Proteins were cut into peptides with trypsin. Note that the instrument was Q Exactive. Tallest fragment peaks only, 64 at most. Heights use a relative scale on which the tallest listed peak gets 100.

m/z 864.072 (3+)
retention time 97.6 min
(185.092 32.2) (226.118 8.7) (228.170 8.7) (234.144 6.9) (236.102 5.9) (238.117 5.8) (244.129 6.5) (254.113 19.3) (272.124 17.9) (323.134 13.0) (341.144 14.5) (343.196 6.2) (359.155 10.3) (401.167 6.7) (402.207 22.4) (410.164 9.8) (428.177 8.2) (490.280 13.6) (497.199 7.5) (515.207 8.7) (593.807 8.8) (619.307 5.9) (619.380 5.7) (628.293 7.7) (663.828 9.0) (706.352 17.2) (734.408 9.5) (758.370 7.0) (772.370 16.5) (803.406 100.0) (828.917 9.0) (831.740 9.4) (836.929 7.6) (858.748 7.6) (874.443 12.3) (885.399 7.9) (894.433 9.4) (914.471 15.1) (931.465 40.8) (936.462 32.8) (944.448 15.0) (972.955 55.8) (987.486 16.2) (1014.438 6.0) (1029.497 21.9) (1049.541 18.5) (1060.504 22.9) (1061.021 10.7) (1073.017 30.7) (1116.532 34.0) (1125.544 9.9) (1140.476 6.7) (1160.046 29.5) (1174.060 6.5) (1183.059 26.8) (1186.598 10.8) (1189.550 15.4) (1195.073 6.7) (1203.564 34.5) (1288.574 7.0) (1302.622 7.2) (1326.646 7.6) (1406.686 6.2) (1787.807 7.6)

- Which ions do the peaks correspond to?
  m/z 185.092: b2+
m/z 226.118: int GAP
m/z 244.129: a3+
m/z 254.113: b3-H2O+
m/z 272.124: b3+
m/z 341.144: b4-H2O+
m/z 359.155: b4+
m/z 402.207: y7++
m/z 428.177: b5-H2O+
m/z 490.280: y4+
m/z 515.207: b6-H2O+
m/z 628.293: b7-H2O+
m/z 706.352: y6+
m/z 803.406: y7+
m/z 874.443: y8+
m/z 885.399: b18-H2O++
m/z 931.465: y9+
m/z 944.448: y17++
m/z 972.955: y18++
m/z 1029.497: y19++
m/z 1060.504: y10+
m/z 1073.017: y20++
m/z 1116.532: y21++
m/z 1160.046: y22++
m/z 1189.550: y11+
m/z 1203.564: y23++
m/z 1288.574: b13+
m/z 1302.622: y12+
m/z 1787.807: b18+

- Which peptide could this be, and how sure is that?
  1) SPSSSSIGGQRDELEEGAPSEAMLR (prob. 99%)